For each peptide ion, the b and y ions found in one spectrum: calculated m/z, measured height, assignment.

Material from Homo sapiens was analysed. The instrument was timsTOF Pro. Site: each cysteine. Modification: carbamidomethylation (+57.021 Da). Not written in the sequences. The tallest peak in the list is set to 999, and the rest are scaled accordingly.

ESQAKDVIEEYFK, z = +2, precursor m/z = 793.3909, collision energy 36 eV
294.181=999 [y2]
416.178=646 [b4]
457.245=877 [y3]
544.273=341 [b5]
586.287=122 [y4]
659.299=244 [b6]
715.330=414 [y5]
758.368=658 [b7]
828.414=402 [y6]
871.452=378 [b8]
927.482=573 [y7]
1000.495=219 [b9]
1042.509=609 [y8]
1129.537=341 [b10]
1170.604=975 [y9]
1241.641=451 [y10]
1292.600=500 [b11]
1369.700=110 [y11]
1439.669=256 [b12]

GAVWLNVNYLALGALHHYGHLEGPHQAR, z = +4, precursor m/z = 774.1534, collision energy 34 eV
414.214=999 [b4]
522.770=385 [y9++]
527.298=339 [b5]
608.326=82 [y5]
632.813=229 [y11++]
701.342=321 [y12++]
740.409=174 [b7]
794.390=101 [y7]
826.414=834 [y14++]
890.443=348 [y16++]
946.985=275 [y17++]
982.504=504 [y18++]
1017.515=706 [b9]
1039.046=192 [y19++]
1044.533=330 [y9]
1120.577=458 [y20++]

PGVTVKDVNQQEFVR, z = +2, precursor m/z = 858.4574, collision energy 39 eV
421.256=358 [y3]
454.266=254 [b5]
582.361=603 [b6]
697.388=537 [b7]
920.458=999 [y7]
1038.558=104 [b10]
1134.554=415 [y9]
1262.649=320 [y10]
1462.765=330 [y12]